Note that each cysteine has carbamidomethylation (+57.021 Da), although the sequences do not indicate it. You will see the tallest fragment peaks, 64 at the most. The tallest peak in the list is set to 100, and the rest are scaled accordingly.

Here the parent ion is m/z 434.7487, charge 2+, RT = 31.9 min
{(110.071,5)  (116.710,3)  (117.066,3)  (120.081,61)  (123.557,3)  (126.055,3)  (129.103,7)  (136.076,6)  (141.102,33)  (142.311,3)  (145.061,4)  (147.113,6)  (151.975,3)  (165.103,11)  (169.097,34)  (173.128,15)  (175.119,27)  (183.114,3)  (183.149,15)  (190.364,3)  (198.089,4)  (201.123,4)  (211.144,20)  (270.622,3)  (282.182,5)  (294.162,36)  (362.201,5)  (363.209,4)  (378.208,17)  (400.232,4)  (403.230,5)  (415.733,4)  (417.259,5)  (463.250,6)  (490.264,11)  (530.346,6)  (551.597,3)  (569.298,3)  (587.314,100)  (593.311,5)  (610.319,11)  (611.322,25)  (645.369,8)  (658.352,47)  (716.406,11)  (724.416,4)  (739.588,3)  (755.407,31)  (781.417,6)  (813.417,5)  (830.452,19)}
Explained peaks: int. PA-CO (141.10), int. PA (169.10), int. SI-CO (173.13), y1 (175.12), int. SI-H2O (183.11), a2 (183.15), int. SI (201.12), b2 (211.14), b3 (282.18), y5^2 (294.16), y7^2 (378.21), y3 (403.23), y4 (490.26), y5-H2O (569.30), y5 (587.31), y6 (658.35), y7 (755.41)
ID: LPAPSIDR (99%)
Modifications: none
Chemical formula: C38H65N11O12
Theoretical neutral mass: 867.4814 Da
Explained intensity: 61%
Bond coverage: 6 of 7
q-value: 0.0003
Source protein: Lymphocyte cytosolic protein 2 (LCP2, Q13094)
Protein positions: 230-237
Neutral mass: 867.483 Da
Order not shown by the fragments: I6-D7

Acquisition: Derived from Homo sapiens. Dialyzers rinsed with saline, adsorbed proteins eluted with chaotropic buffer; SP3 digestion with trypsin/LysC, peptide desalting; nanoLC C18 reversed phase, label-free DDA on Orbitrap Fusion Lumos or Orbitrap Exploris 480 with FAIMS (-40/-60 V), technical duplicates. Experimental condition: material: hemodialysis membrane eluate; clinical group: end stage renal disease; treatment: hemodialysis; extract: chaotropic buffer elution; time: day 9; method: Orbitrap Exploris 480 with FAIMS. Protease for the digest: trypsin. The fragmentation method was HCD.